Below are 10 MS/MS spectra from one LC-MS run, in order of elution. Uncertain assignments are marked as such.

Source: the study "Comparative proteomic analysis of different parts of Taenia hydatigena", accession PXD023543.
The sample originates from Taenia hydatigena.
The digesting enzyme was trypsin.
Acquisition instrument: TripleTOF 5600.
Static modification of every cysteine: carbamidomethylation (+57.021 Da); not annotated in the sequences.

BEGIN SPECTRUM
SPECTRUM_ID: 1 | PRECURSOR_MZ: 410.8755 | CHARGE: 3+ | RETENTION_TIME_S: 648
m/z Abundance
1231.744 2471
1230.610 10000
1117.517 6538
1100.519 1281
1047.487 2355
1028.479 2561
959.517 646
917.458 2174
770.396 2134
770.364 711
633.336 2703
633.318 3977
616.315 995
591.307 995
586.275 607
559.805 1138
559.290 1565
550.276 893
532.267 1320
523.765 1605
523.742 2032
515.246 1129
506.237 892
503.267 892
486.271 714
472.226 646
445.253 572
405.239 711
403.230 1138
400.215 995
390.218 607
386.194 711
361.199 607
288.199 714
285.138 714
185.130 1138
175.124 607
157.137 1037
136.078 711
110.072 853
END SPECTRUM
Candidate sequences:
#1 LAEFHTEVER: highly likely
Intensity explained: 53%
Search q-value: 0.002
Observed mass: 1229.605 Da
Stretches of unproven order: F4-H5, V8-R10
Peak identities: 110.072 = imm H, 185.130 = b2, 403.230 = y3, 515.246 = y4-NH3, 523.742 = y8^2, 532.267 = y4, 633.318 = y5, 917.458 = y7, 1028.479 = y8-H2O, 1100.519 = y9-NH3, 1117.517 = y9, 1230.610 = p

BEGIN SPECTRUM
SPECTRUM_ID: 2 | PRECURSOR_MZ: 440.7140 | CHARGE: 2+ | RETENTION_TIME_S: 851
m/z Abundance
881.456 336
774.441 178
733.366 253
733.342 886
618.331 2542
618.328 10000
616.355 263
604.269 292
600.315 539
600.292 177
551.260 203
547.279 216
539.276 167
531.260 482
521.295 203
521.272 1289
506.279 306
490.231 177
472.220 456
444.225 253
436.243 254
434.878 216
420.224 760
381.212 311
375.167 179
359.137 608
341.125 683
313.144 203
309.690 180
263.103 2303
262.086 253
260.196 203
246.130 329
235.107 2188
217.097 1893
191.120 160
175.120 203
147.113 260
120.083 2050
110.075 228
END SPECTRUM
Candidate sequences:
#1 FDPTCLK: highly likely
Intensity explained: 67%
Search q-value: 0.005
Observed mass: 879.413 Da
Stretches of unproven order: none
Peak identities: 120.083 = imm F, 147.113 = y1, 235.107 = a2, 260.196 = y2, 262.086 = internal TC, 263.103 = b2, 341.125 = internal PTC-H2O, 359.137 = internal PTC, 375.167 = internal TCL, 420.224 = y3, 472.220 = internal PTCL, 521.272 = y4, 600.315 = y5-H2O, 618.328 = y5, 733.366 = y6

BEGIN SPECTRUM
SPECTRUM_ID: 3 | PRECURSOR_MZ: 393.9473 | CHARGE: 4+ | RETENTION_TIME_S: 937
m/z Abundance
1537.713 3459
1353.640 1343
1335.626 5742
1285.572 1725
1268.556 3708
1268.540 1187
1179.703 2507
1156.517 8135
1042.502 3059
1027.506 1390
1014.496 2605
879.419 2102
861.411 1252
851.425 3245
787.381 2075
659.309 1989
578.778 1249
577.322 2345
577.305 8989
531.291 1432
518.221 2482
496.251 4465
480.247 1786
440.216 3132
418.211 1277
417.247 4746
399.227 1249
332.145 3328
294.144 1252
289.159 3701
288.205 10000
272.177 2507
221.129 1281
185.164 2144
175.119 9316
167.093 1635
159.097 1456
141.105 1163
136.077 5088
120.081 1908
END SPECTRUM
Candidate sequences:
#1 FPAMTDTYTKELR: about even
Observed mass: 1571.760 Da
Peak identities: 120.081 = imm F, 136.077 = imm Y, 175.119 = y1, 288.205 = y2, 399.227 = y3-H2O, 417.247 = y3, 578.778 = b10^2, 1156.517 = b10, 1268.556 = b11-NH3, 1285.572 = b11

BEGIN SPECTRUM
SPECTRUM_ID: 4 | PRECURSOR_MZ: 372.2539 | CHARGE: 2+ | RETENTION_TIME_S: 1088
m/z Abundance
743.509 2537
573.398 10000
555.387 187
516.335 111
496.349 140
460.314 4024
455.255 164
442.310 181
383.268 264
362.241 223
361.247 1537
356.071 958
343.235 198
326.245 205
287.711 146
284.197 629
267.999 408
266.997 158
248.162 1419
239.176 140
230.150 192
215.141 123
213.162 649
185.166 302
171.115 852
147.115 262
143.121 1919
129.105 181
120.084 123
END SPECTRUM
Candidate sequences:
#1 GLIVLTK: more likely than not
Observed mass: 742.493 Da
Peak identities: 129.105 = y1-H2O, 143.121 = a2, 147.115 = y1, 171.115 = b2, 185.166 = internal IV-CO, 213.162 = internal IV, 215.141 = internal LT, 230.150 = y2-H2O, 248.162 = y2, 284.197 = b3, 326.245 = internal LIV, 343.235 = y3-H2O, 361.247 = y3, 383.268 = b4, 442.310 = y4-H2O, 460.314 = y4, 496.349 = b5, 555.387 = y5-H2O, 573.398 = y5, 743.509 = p

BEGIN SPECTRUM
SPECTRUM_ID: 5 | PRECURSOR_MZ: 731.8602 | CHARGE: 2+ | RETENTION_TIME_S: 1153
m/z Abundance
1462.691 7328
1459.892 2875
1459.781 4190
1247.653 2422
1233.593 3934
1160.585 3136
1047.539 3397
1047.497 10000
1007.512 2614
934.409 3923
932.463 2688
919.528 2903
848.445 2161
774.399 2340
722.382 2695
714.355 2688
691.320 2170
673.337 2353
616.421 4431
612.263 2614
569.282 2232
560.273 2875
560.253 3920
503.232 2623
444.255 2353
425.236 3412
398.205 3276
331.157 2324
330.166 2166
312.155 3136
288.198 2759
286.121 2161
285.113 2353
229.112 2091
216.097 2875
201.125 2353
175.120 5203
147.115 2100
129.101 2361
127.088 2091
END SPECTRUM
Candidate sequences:
#1 NTSIICTIGPACR: almost certain
Intensity explained: 39%
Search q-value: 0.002
Observed mass: 1461.706 Da
Stretches of unproven order: N1-T2, P10-C12
Peak identities: 175.120 = y1, 216.097 = b2, 285.113 = b3-H2O, 398.205 = b4-H2O, 503.232 = y4, 560.253 = y5, 673.337 = y6, 774.399 = y7, 934.409 = y8, 1047.497 = y9, 1160.585 = y10, 1462.691 = p

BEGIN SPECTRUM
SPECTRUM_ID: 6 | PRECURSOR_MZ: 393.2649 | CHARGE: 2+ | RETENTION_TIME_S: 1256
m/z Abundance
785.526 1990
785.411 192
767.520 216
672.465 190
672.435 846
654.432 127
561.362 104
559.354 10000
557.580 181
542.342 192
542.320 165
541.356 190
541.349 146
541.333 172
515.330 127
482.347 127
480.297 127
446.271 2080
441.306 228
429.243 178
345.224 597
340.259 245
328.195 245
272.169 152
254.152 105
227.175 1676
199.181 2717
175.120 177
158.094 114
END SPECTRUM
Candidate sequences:
#1 LILTGLR: highly likely
Intensity explained: 91%
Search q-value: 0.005
Observed mass: 784.515 Da
Stretches of unproven order: G5-L6
Peak identities: 158.094 = y1-NH3, 175.120 = y1, 199.181 = a2, 227.175 = b2, 328.195 = y3-NH3, 340.259 = b3, 345.224 = y3, 429.243 = y4-NH3, 441.306 = b4, 446.271 = y4, 541.349 = y5-H2O, 559.354 = y5, 654.432 = y6-H2O, 672.435 = y6, 785.526 = p

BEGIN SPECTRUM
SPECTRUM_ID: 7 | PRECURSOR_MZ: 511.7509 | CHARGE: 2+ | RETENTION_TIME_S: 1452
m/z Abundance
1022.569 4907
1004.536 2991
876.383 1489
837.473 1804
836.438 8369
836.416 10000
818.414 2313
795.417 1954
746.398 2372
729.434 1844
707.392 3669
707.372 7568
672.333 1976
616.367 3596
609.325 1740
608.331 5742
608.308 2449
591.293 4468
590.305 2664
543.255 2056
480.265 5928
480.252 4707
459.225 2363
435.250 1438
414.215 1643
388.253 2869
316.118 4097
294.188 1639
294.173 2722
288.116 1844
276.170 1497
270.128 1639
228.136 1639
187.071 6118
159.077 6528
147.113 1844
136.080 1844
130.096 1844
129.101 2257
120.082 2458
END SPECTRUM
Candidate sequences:
#1 DAEVQWFK: highly likely
Intensity explained: 45%
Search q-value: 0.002
Observed mass: 1021.487 Da
Stretches of unproven order: D1-A2, W6-F7
Peak identities: 120.082 = imm F, 129.101 = y1-H2O, 147.113 = y1, 159.077 = a2, 187.071 = b2, 276.170 = y2-H2O, 288.116 = a3, 316.118 = b3, 414.215 = internal VQW, 480.265 = y3, 543.255 = internal EVQW, 591.293 = y4-NH3, 608.308 = y4, 707.392 = y5, 818.414 = y6-H2O, 836.438 = y6, 876.383 = b7

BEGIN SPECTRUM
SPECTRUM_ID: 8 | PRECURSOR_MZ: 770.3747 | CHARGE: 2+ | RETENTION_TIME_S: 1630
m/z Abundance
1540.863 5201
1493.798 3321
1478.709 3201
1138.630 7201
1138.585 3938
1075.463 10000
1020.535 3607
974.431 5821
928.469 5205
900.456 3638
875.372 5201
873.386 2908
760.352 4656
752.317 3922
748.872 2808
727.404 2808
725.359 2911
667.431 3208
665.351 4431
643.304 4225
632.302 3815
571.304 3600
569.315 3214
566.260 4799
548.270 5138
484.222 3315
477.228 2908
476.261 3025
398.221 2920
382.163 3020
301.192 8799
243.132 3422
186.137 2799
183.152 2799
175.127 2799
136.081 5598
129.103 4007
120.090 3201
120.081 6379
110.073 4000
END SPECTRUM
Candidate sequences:
#1 IGFFTVDQDSEPGK: more likely than not
Observed mass: 1538.735 Da
Peak identities: 120.081 = imm F, 129.103 = y1-H2O, 301.192 = y3, 760.352 = y7, 875.372 = y8, 974.431 = y9

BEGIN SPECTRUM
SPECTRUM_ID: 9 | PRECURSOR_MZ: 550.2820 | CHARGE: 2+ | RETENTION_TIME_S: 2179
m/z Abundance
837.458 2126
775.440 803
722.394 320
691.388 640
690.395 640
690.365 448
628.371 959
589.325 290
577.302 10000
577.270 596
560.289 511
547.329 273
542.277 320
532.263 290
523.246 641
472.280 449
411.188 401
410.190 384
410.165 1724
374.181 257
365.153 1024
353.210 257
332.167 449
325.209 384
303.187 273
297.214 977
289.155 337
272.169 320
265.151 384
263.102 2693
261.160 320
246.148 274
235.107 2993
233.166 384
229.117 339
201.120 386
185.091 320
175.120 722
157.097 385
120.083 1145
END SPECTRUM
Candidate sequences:
#1 DFFIPSFAR: more likely than not
Observed mass: 1098.549 Da
Peak identities: 120.083 = imm F, 157.097 = internal PS-CO, 175.120 = y1, 185.091 = internal PS, 235.107 = a2, 261.160 = internal FI, 263.102 = b2, 289.155 = y5^2, 410.165 = b3, 523.246 = b4, 560.289 = y5-NH3, 577.302 = y5, 690.395 = y6, 837.458 = y7

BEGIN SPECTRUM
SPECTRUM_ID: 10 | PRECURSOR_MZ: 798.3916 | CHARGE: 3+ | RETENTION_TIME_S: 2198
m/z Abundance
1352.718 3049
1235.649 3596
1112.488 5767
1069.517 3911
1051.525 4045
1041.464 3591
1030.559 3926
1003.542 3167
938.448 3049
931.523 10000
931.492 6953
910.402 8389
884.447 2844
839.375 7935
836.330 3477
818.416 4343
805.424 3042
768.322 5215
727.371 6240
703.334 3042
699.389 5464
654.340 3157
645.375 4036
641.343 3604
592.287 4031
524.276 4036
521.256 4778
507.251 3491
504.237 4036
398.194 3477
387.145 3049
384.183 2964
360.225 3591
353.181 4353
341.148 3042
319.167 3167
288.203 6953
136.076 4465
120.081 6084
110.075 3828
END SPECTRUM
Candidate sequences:
#1 TIFDHLPSSALVAMAACSSASTR: highly likely
Intensity explained: 37%
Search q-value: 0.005
Observed mass: 2392.153 Da
Stretches of unproven order: T1-L6, P7-A10, L11-V12, C17-R23
Peak identities: 120.081 = imm F, 504.237 = y5-NH3, 641.343 = b12^2, 727.371 = b6, 768.322 = y7, 839.375 = y8, 884.447 = b17-H2O^2, 910.402 = y9, 1041.464 = y10, 1051.525 = b10-H2O, 1069.517 = b10, 1112.488 = y11, 1352.718 = b13